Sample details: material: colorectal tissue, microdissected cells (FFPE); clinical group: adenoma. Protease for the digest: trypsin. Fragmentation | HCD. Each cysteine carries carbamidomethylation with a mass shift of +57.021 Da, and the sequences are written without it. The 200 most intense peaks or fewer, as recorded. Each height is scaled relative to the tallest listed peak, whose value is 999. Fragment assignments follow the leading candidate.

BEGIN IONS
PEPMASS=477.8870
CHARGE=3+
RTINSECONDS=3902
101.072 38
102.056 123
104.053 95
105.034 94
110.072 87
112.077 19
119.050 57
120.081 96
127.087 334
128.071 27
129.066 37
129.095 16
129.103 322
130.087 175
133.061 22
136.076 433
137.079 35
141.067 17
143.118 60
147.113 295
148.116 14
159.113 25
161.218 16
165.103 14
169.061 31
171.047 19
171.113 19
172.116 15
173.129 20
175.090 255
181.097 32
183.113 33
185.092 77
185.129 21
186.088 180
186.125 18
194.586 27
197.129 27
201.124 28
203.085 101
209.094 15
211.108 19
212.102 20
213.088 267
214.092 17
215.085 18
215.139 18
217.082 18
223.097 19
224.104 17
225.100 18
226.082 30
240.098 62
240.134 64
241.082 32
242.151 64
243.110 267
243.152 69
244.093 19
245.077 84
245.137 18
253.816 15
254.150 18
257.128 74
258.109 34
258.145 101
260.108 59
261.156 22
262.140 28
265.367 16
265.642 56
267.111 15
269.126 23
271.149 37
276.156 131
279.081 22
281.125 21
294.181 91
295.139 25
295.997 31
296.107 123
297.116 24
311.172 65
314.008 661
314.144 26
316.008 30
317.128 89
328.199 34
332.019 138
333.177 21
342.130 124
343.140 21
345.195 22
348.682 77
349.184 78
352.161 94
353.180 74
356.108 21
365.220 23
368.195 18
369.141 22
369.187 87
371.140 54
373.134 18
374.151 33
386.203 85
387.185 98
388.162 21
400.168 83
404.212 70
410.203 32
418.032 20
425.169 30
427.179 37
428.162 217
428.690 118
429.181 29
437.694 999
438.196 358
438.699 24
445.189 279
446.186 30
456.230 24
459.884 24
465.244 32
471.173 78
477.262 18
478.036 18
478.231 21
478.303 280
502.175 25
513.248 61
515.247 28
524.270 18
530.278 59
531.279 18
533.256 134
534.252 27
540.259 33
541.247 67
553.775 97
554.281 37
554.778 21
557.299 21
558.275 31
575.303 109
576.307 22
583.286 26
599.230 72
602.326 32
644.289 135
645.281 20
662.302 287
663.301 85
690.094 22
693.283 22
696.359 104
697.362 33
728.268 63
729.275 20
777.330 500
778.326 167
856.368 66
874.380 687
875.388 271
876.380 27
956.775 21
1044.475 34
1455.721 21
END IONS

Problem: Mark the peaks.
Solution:
147.113 y1
276.156 y2
404.212 y3
533.256 y4
662.302 y5
777.330 y6
874.380 y7
437.694 y7²⁺
1044.475 y9
203.085 b2
260.108 b3
388.162 b4
445.189 b5
558.275 b6
129.103 y1-H2O
130.087 y1-NH3
258.145 y2-H2O
386.203 y3-H2O
387.185 y3-NH3
515.247 y4-H2O
644.289 y5-H2O
645.281 y5-NH3
856.368 y7-H2O
428.690 y7-H2O²⁺
429.181 y7-NH3²⁺
371.140 b4-NH3
427.179 b5-H2O
428.162 b5-NH3
540.259 b6-H2O
541.247 b6-NH3
175.090 a2
530.278 a6
143.118 int. GL-CO
171.113 int. GL
185.092 int. PD-CO
186.088 int. GQ
213.088 int. PD
217.082 int. DE-CO
240.098 int. EQ-H2O
243.110 int. GQG
245.077 int. DE
258.109 int. EQ
317.128 int. MGQ
342.130 int. PDE
374.151 int. MGQG
471.173 int. PDEE
599.230 int. PDEEQ
101.072 imm. Q
102.056 imm. E
104.053 imm. M
148.116 y1 isotope
214.092 int. PD isotope
438.196 y7²⁺ isotope
438.699 y7²⁺ 2nd isotope
531.279 a6 isotope
663.301 y5 isotope
778.326 y6 isotope
875.388 y7 isotope

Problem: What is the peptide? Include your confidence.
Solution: AMGQGLPDEEQEK
Confidence: firm
Also possible: n/a

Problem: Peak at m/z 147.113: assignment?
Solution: The ion y1 gives the peak at m/z 147.113; it corresponds to the last residue (K), charge 1+.

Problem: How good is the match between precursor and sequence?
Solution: Theory gives m/z 477.8855; the error is then +3.1 ppm.